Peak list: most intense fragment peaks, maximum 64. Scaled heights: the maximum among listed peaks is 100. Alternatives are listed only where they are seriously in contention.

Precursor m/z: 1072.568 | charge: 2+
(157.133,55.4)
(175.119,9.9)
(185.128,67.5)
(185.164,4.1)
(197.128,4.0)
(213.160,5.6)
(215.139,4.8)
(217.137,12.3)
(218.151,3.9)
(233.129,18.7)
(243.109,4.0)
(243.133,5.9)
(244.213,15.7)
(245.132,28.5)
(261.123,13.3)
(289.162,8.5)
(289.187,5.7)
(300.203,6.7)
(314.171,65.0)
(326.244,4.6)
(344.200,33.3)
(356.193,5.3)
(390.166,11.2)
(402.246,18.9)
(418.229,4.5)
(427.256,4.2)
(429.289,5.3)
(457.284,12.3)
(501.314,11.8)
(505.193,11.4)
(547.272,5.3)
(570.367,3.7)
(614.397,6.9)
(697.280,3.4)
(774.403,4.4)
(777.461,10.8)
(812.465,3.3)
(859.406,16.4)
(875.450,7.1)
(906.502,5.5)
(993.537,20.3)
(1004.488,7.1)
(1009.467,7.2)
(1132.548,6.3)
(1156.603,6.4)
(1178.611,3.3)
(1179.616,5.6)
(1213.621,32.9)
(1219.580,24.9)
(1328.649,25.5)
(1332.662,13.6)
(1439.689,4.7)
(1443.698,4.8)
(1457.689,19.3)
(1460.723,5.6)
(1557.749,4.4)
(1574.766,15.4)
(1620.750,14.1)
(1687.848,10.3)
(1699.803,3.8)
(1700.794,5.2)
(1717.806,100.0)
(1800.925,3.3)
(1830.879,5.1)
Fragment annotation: y2 +AK 218.151; y3 +A 289.187; y4 +E 418.229; y5 +E 547.272; y7 +NL 774.403; y8 +T 875.450; y9 +E 1004.488; y10 +Q 1132.548; y11 +S 1219.580; y12 +L 1332.662; y13 +Q 1460.723; y14 +N 1574.766; y15 +L 1687.848; y16 +I 1800.925; b2 +ML 245.132; b3 +V 344.200; b4 +I 457.284; b5 +L 570.367; b7 +NQ 812.465; y13-NH3 1443.698; y14-NH3 1557.749; a2 217.137; a4 429.289; int(LVI) 326.244; int(LNQ) 356.193
Possible identities:
1. MLVILNQLSQETNLEEAAK, confident, 99%
PTMs: none; Formula: C92H158N24O32S; Monoisotopic mass: 2143.1195 Da; Matched intensity: 27%; Backbone bonds with an ion: 15 of 18
Likely interfering peptide: AIELPYEDGYSEYLVLNR/2 at m/z 1072.53, with y1 175.119; b2 185.128; y2 289.162; b3 314.171; y3 402.246; b4 427.256; y4 501.314; y5 614.397; y6 777.461; y7 906.502; y8 993.537; y9 1156.603; y10 1213.621; y11 1328.649; y12 1457.689; y13 1620.750; y14 1717.806; y15 1830.879

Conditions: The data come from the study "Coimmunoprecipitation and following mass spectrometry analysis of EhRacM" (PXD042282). The sample material stems from Entamoeba histolytica HM-1:IMSS. Sample conditions: strain: HM-1:IMSS; material: trophozoites; genotype: empty vector (pEhEx-HA mock); treatment: DSP crosslinking; medium: BIS medium; extract: anti-HA co-immunoprecipitation eluate. The digest was prepared with trypsin. The data come from Orbitrap Fusion Lumos.